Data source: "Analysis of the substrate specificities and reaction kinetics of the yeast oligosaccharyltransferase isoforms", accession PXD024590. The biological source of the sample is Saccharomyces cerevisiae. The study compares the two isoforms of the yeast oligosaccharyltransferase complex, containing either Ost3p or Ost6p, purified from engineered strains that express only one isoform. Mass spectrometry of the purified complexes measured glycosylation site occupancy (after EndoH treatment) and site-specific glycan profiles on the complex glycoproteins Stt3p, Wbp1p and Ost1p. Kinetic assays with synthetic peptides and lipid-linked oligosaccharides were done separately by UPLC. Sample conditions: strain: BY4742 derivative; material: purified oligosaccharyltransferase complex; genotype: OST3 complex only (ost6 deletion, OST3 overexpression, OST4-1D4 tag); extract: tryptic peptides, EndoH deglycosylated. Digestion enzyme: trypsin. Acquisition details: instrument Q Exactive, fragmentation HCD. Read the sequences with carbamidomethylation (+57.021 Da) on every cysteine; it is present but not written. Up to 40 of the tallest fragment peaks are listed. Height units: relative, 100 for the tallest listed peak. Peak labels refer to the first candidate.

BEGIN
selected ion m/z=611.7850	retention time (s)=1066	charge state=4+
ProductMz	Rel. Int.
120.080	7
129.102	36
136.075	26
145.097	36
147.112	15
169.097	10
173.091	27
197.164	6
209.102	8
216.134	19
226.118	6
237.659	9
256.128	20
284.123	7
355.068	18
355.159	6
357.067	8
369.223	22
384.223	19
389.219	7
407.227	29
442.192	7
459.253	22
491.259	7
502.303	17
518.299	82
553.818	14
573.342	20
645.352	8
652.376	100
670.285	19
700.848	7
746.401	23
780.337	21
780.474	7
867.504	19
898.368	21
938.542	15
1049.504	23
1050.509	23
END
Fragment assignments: 147.112 [y1 +K]; 670.285 [y5]; 898.368 [y7 +NN]; 389.219 [b3 +KM[+15.9949]L]; 502.303 [b4 +I]; 573.342 [b5 +A]; 129.102 [y1-H2O]; 491.259 [y4-CH4SO]; 700.848 [b13-H2O²⁺]; 120.080 [F immonium]
Suggested sequence: KM[+15.9949]LIASEEKNNGSQNNDM[+15.9949]NFK (90%)
Chemical formula: C99H162N30O38S2 | Calculated mass: 2443.1108 Da | Mass error: +0.0 ppm | Bond coverage: 6 of 20 | Organism: Saccharomyces cerevisiae | Order not shown by the fragments: K1-L3, S6-Q14, D17-F20
Likely co-fragmented peptide: DAPASKPSVPPR, 2+, precursor 611.33. Ions: 284.123 [b3]; 355.159 [b4]; 369.223 [y3]; 442.192 [b5]; 652.376 [y6]; 780.474 [y7]; 867.504 [y8]; 938.542 [y9]